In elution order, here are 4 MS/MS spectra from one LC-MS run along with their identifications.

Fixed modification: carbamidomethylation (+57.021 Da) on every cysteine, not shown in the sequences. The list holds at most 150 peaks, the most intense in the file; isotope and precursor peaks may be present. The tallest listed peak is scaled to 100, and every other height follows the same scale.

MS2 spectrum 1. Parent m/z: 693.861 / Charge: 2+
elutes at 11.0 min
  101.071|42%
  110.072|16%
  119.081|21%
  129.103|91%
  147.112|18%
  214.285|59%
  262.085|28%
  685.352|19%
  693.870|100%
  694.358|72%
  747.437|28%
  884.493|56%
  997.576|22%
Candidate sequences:
1. TCQLHSVQTGKK 90%
Elemental formula: C57H99N19O19S
Explained intensity: 56%
Protein's organism: Dreissena polymorpha
Peak assignments:
y1-H2O	129.10
y8	884.49
immonium Q	101.07
y7	747.44
b2	262.09
y9	997.58
prec-NH3 2+	685.35
y1	147.11
immonium H	110.07

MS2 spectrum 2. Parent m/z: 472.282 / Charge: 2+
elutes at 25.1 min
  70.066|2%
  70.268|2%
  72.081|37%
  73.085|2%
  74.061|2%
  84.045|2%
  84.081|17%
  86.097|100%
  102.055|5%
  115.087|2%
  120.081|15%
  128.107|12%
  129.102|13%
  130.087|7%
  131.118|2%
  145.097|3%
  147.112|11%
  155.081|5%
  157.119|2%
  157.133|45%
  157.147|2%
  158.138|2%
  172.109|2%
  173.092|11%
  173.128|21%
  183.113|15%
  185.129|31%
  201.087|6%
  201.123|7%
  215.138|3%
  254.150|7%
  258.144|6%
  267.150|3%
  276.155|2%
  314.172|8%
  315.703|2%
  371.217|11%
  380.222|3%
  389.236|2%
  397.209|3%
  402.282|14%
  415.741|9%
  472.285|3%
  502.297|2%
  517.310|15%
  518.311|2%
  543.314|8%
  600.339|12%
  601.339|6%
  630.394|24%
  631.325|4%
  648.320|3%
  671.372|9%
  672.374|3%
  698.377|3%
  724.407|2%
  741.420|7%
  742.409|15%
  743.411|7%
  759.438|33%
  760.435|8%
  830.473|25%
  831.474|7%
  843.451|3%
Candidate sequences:
1. LAEIDRVK 99%
Elemental formula: C41H74N12O13
Explained intensity: 74%
Peak assignments:
immonium L/I	86.10
a2	157.13
immonium V	72.08
y6	759.44
b2	185.13
y7	830.47
y5	630.39
immonium K-NH3	84.08
y6-NH3	742.41
y4	517.31
y3	402.28
y1-H2O	129.10
y6-H2O 2+	371.22
int(AE-CO)	173.09
y1	147.11
y7 2+	415.74
b3	314.17
y6 isotope	760.44
y1-NH3	130.09
y6-H2O	741.42
y6-NH3 isotope	743.41
y7 isotope	831.47
int(AE)	201.09
immonium E	102.06
prec 2+	472.29
b6	698.38
y6 2+	380.22
y5 2+	315.70
immonium V isotope	73.09
immonium E-H2O	84.05
y4 isotope	518.31
a2 isotope	158.14

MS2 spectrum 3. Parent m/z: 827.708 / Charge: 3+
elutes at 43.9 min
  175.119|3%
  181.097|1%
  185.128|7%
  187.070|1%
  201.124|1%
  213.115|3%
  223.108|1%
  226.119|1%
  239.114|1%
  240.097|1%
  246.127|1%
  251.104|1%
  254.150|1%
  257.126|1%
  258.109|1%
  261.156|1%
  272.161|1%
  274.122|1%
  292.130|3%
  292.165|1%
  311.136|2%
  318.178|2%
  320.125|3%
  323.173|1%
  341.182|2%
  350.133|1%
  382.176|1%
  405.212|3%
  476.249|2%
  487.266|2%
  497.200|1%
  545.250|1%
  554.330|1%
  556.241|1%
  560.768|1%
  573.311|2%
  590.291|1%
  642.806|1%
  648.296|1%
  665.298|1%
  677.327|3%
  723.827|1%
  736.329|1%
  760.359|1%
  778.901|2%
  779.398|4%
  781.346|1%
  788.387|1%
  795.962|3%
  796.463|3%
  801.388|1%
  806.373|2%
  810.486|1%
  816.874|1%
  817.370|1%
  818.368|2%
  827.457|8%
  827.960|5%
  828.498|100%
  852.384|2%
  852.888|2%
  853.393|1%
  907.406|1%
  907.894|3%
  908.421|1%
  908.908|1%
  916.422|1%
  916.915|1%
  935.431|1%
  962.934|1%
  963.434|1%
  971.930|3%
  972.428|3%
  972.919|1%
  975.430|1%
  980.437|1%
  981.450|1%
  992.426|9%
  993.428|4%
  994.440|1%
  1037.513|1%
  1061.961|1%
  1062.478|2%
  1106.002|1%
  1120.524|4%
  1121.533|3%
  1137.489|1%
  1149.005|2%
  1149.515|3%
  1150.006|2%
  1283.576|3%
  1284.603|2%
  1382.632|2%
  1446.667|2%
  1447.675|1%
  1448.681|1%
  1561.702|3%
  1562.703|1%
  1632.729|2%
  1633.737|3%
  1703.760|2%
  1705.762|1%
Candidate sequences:
1. AISSYQQAADYYKGEESNASGNK 99%
Elemental formula: C105H157N29O41
Explained intensity: 36%
Protein's organism: Dreissena polymorpha
Peak assignments:
y10	992.43
b2	185.13
y11	1120.52
y10 isotope	993.43
y12	1283.58
y17-NH3 2+	907.89
y18-NH3 2+ isotope	972.43
y18-NH3 2+	971.93
int(YQ)	292.13
y4	405.21
y11 isotope	1121.53
y15 isotope	1633.74
y21 2+ isotope	1149.52
y14	1561.70
y7	677.33
y3	318.18
y13	1446.67
y16 2+	852.38
y21 2+	1149.01
y15	1632.73
y5	476.25
y16 2+ isotope	852.89
y8	806.37
y16	1703.76
b4-H2O	341.18
y14 isotope	1562.70
int(QQ)	257.13
b3	272.16
y18 2+	980.44
y15 2+ isotope	817.37
y13 isotope	1447.68
y6	590.29
y11 2+	560.77
y15 2+	816.87
int(YK)	292.17
y13 2nd isotope	1448.68
y16 2+ 2nd isotope	853.39
y2	261.16
int(AAD)	258.11
y17 2+	916.42
int(SY-CO)	223.11
int(SY)	251.10
y17-H2O 2+	907.41
y19 2+	1061.96
y13 2+	723.83
y14 2+	781.35
int(IS)	201.12
y10 2nd isotope	994.44
b3-H2O	254.15
b7-H2O	760.36

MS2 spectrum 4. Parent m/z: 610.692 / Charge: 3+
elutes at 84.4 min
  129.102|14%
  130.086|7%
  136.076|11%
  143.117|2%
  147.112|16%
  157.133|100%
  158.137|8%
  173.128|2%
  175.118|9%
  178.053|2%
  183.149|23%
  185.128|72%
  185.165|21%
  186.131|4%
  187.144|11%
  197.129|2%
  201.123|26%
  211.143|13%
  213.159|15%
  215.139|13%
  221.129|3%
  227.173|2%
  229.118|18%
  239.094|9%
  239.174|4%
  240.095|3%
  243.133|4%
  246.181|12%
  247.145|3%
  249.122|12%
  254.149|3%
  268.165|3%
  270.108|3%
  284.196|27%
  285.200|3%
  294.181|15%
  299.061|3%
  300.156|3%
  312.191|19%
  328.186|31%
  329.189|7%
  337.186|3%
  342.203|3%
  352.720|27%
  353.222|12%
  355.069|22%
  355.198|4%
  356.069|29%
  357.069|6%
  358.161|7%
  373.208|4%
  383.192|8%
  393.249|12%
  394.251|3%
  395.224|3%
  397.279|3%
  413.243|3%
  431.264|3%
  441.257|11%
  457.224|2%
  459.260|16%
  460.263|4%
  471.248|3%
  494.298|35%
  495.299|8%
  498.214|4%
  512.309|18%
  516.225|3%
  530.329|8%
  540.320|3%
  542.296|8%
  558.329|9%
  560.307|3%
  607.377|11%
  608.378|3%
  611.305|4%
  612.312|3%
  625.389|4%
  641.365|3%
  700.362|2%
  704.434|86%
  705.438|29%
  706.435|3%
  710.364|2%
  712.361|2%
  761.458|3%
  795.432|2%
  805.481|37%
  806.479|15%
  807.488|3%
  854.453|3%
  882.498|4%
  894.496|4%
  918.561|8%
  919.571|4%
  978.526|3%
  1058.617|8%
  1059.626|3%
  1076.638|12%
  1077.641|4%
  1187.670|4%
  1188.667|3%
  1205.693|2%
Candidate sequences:
1. AIVLDIEGTITPITFVK 99%
Elemental formula: C86H144N18O25
Explained intensity: 81%
Protein's organism: Dreissena polymorpha
Peak assignments:
a2	157.13
y6	704.43
b2	185.13
y7	805.48
y4	494.30
int(VLD)	328.19
y6 isotope	705.44
y6 2+	352.72
b3	284.20
int(LD-CO)	201.12
int(PI-CO)	183.15
int(IV-CO)	185.17
int(ITP)	312.19
int(LD)	229.12
b5	512.31
y1	147.11
int(PITF)	459.26
y7 isotope	806.48
int(IV)	213.16
int(ITP-H2O)	294.18
y1-H2O	129.10
int(PI)	211.14
int(TI)	215.14
y6 2+ isotope	353.22
int(TF)	249.12
y10	1076.64
y2	246.18
y3	393.25
int(TI-CO)	187.14
y5	607.38
int(PITFV)	558.33
y4 isotope	495.30
y8	918.56
a2 isotope	158.14
y10-H2O	1058.62
y1-NH3	130.09
int(DIE)	358.16
int(VLD) isotope	329.19
y11-H2O	1187.67
int(IE)	243.13
b2 isotope	186.13
b9-H2O	894.50
int(PITF) isotope	460.26
y10 isotope	1077.64
b6	625.39
int(GTIT)	373.21
y8 isotope	919.57
y7 2nd isotope	807.49
y11-H2O isotope	1188.67
int(TF-CO)	221.13
int(LDIE)	471.25
int(LDI)	342.20
b3 isotope	285.20
int(FV)	247.15
int(IEG)	300.16
b4	397.28
y10-H2O isotope	1059.63
y3 isotope	394.25
y5 isotope	608.38
y11	1205.69
y3 2+	197.13

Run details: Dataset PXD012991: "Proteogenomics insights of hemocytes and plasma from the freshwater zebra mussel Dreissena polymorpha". The sample comes from Dreissena polymorpha. The proteins underwent trypsin digestion. Mass spectrometer used: Q Exactive.